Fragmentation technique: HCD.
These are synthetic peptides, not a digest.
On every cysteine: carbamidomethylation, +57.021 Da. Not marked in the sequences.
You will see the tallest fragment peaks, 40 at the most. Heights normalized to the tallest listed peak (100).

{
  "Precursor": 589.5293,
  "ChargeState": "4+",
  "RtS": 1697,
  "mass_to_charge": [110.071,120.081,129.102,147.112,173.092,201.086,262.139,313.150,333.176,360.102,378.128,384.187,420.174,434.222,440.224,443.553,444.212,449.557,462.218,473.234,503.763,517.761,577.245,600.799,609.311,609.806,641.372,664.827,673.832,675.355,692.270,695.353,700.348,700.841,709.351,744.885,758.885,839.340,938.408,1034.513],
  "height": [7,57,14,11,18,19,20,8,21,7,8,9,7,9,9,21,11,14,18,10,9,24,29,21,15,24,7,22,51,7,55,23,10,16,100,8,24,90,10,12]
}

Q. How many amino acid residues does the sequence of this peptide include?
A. 21 residues long.

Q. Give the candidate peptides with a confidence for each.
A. AELNKHFGHPSQAVFDDEADK
Conf.: secure

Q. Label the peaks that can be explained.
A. {"H immonium": 110.071, "F immonium": 120.081, "y1-18": 129.102, "y1": 147.112, "a2": 173.092, "b2": 201.086, "y2": 262.139, "internal-PSQ": 313.150, "y3": 333.176, "internal-DDE": 360.102, "internal-FDD": 378.128, "internal-PSQA": 384.187, "y7^2": 420.174, "b8-18^2": 440.224, "y4-18": 444.212, "b12^3": 449.557, "y4": 462.218, "b13^3": 473.234, "b9^2": 517.761, "y5": 577.245, "b11-18^2": 600.799, "b11^2": 609.806, "b12-18^2": 664.827, "b12^2": 673.832, "b6-18": 675.355, "y6": 692.270, "b13-18^2": 700.348, "b13-17^2": 700.841, "b13^2": 709.351, "b14^2": 758.885, "y7": 839.340, "y8": 938.408, "b9": 1034.513}

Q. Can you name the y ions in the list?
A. y1, y2, y3, y4, y5, y6, y7 and y8.

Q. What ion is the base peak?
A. The annotation at m/z 709.351 is b13^2, which stands for the first 13 residues (AELNKHFGHPSQA), charge 2+.

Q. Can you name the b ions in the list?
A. b2, b9, b11, b12, b13 and b14.

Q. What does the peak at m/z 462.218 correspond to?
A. It is y4 at m/z 462.218: the last 4 residues (EADK), charge 1+.